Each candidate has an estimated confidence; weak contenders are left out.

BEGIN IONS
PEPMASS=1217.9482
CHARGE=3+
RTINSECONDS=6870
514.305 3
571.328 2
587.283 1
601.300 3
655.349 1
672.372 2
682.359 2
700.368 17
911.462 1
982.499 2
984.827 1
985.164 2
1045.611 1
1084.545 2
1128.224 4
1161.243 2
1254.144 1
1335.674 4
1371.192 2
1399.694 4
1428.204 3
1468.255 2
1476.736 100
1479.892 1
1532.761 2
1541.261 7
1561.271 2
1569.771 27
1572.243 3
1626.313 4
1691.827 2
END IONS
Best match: AVVMLGEPGGAYEEQVADLITSGGFDKPVAAFISGR (0.90)
PTMs: none
Chemical formula: C163H255N41O52S
Calculated monoisotopic mass: 3650.8290 Da
Matched intensity: 92%
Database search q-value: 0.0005
Neutral mass: 3650.823 Da
Annotation: y29^2 1476.736 | y31^2 1569.771 | b7 700.368 | y30^2 1541.261 | y27^2 1399.694 | y25^2 1335.674 | y33^3 1128.224 | y32^2 1626.313 | b5 514.305 | y28^2 1428.204 | a7 672.372 | b7-18 682.359 | y34^3 1161.243 | y26^2 1371.192 | y31-17^2 1561.271 | b11 982.499 | y30-17^2 1532.761 | b6 571.328 | y33^2 1691.827 | y24^2 1254.144 | y10 1045.611 | b10 911.462

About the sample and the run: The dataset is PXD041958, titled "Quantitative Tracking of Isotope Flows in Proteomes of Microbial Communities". Protein cleavage by trypsin. Spectra were acquired by CID fragmentation; the instrument was LTQ Orbitrap Velos.